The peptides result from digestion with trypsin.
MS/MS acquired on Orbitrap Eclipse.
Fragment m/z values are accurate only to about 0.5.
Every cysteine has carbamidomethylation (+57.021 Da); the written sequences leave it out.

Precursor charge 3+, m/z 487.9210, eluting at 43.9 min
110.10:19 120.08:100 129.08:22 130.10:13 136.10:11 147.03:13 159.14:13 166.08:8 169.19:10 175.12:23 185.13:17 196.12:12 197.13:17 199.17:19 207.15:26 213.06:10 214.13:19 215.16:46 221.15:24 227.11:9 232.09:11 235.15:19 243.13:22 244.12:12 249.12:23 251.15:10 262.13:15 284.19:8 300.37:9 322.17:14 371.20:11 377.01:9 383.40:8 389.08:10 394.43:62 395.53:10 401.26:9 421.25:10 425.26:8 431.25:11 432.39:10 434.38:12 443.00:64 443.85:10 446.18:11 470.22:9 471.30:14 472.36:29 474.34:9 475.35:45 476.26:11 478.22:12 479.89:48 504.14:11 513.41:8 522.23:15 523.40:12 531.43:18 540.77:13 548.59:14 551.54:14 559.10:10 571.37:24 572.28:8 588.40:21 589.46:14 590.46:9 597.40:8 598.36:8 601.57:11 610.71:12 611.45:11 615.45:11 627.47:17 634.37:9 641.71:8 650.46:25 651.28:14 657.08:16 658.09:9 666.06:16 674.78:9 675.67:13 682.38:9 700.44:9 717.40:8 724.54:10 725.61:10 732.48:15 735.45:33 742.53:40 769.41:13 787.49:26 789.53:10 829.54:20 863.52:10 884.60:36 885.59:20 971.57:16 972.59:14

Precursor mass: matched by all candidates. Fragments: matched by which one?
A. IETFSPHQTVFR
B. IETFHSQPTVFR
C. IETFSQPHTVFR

A.

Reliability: near certain, 99%
Marked peaks: 120.08 [imm. F], 443.00 [y7++], 394.43 [y6++], 215.16 [a2+], 884.60 [y7+], 787.49 [y6+], 650.46 [y5+], 175.12 [y1+], 243.13 [b2+], 885.59 [y7+ isotope], 110.10 [imm. H], 971.57 [y8+], 522.23 [y4+], 322.17 [y2+], 610.71 [y10++], 421.25 [y3+]